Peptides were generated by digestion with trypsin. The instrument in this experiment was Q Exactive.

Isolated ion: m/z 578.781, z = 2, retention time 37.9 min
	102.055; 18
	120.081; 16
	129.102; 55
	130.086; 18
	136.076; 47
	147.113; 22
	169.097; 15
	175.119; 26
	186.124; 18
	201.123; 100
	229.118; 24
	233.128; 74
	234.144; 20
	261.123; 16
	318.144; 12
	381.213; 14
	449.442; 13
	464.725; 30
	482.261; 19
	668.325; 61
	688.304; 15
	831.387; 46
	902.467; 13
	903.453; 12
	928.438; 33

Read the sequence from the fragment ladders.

Precursor: m/z 578.781; charge: 2+; neutral mass: 1155.547 Da.

y series, reading in from the C-terminus, initial value water plus a proton (19.018):
y1 147.113: +128.095 = K
y2 234.144: +87.031 = S
y3 381.213: +147.069 = F
y4 482.261: +101.048 = T
y ion 668.325: +186.064 = a mass that would fit W, or A + D, or E + G
y ion 831.387: +163.062 = Y
y ion 928.438: +97.051 = P
Taking the last y ion from MH+ leaves 228.12 = a mass that would fit D + L/I, or E + V

These steps get as far as <gap 228.12>PY<gap 186.064>TFSK, leaving the gaps open.

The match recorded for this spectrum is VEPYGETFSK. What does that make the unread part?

VE accounts for the 228.12 gap (calc. 228.111).
GE accounts for the 186.064 gap (calc. 186.064).
The peptide's calculated mass is 1155.545 Da.

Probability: 99%
Interpreted peaks: imm E = 102.06 | imm F = 120.08 | y1-18 = 129.10 | y1-17 = 130.09 | imm Y = 136.08 | y1 = 147.11 | a2 = 201.12 | b2 = 229.12 | int(PY-28) = 233.13 | y2 = 234.14 | int(PY) = 261.12 | int(PYG) = 318.14 | y3 = 381.21 | y8^2 = 464.73 | y4 = 482.26 | y6 = 668.33 | y7 = 831.39 | y8 = 928.44